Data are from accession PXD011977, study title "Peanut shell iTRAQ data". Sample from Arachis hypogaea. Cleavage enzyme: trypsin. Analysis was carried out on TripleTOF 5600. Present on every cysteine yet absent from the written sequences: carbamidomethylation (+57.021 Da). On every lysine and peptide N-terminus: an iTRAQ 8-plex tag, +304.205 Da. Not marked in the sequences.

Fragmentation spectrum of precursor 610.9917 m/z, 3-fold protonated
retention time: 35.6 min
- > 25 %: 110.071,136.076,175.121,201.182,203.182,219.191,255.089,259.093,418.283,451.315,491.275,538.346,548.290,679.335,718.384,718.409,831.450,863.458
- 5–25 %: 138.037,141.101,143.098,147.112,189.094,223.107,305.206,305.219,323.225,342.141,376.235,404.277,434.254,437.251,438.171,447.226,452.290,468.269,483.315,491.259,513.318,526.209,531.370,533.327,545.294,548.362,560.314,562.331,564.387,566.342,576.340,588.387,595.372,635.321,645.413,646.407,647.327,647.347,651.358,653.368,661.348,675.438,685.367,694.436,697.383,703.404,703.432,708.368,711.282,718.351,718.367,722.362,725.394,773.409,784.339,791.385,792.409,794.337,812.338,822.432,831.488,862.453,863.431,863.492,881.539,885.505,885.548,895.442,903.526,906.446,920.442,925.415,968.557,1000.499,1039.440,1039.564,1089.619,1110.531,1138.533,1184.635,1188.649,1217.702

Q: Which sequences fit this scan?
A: ADGMIAHLASLASNR
Estimated confidence: near certain
Other candidates: -

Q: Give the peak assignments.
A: 175.121 is y1, 447.226 is y4, 560.314 is y5, 647.347 is y6, 718.384 is y7, 1039.564 is y10, 491.275 is b2, 548.290 is b3, 679.335 is b4, 792.409 is b5, 863.458 is b6, 1000.499 is b7, 1184.635 is b9, 110.071 is H immonium